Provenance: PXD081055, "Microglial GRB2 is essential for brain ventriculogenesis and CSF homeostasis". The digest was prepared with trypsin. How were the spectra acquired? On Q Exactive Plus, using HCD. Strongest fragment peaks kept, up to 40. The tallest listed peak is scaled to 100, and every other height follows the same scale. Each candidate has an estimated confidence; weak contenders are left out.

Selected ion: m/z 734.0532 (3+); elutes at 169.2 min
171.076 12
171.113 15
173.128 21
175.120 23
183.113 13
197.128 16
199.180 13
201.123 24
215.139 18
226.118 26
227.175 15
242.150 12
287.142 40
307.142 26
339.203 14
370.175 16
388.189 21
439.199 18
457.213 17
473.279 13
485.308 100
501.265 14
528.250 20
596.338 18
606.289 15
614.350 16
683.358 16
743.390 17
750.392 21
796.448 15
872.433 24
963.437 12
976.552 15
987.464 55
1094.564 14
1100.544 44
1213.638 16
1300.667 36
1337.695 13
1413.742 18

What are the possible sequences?
(ac)-MITSAAGIISLLDEEEPQLK (almost certain, 99%)

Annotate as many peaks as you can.
ion	m/z
internal GI	171.113
internal IS-CO	173.128
internal IS-H2O	183.113
internal IT-H2O	197.128
internal II-CO	199.180
internal IS	201.123
internal IT	215.139
internal PQ	226.118
internal II	227.175
internal QL	242.150
b2	287.142
internal PQL	339.203
b3-H2O	370.175
b3	388.189
b4-H2O	457.213
y4	485.308
b5-H2O	528.250
y5-H2O	596.338
y5	614.350
y6	743.390
y7	872.433
y8	987.464
y9	1100.544
y10	1213.638
y11	1300.667
y12	1413.742

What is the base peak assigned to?
m/z 485.308 = y4; the last 4 residues (PQLK), charge 1+.

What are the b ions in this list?
b2 and b3.

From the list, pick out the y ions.
y4, y5, y6, y7, y8, y9, y10, y11 and y12.

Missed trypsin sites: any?
There are none.